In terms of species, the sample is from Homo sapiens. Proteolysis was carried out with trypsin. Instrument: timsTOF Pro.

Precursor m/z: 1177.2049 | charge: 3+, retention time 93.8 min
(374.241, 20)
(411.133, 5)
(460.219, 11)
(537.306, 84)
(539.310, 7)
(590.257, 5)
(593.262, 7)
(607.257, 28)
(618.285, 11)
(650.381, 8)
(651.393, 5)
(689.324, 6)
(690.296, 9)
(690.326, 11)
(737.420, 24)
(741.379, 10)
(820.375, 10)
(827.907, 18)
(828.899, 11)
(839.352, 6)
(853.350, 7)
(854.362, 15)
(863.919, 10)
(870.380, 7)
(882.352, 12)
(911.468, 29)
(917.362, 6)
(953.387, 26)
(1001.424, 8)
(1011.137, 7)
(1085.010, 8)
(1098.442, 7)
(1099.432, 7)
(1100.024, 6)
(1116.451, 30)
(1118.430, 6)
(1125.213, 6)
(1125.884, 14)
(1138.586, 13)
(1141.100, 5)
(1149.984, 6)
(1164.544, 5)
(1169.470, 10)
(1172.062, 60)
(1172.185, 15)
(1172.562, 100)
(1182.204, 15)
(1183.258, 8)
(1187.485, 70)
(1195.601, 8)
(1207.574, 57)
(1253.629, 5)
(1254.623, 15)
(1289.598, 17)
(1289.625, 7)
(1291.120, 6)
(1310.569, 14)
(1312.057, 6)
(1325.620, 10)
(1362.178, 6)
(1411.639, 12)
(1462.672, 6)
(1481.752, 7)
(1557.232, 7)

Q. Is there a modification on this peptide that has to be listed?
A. Yes, modified as follows: oxidation on M5, propionamide on C7, propionamide on C18 and propionamide on C25.

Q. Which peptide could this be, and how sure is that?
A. SSWVM[+15.9949]TC[+71.0371]AYAPSGNYVAC[+71.0371]GGLDNIC[+71.0371]SIYNLK
Probability correct: 99%

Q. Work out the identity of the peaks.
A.
374.241  y3
537.306  y4
650.381  y5
737.420  y6
911.468  y7
1138.586  y9
1253.629  y10
827.907  y14^2
1172.062  y21^2
1207.574  y22^2
1411.639  y25^2
460.219  b4
607.257  b5
882.352  b7
953.387  b8
1116.451  b9
1187.485  b10
690.296  b6-18
1098.442  b9-18
1169.470  b10-18
618.285  PSGNYV internal
1172.562  y21^2 isotope

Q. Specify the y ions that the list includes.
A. y3, y4, y5, y6, y7, y9, y10, y14, y21, y22 and y25.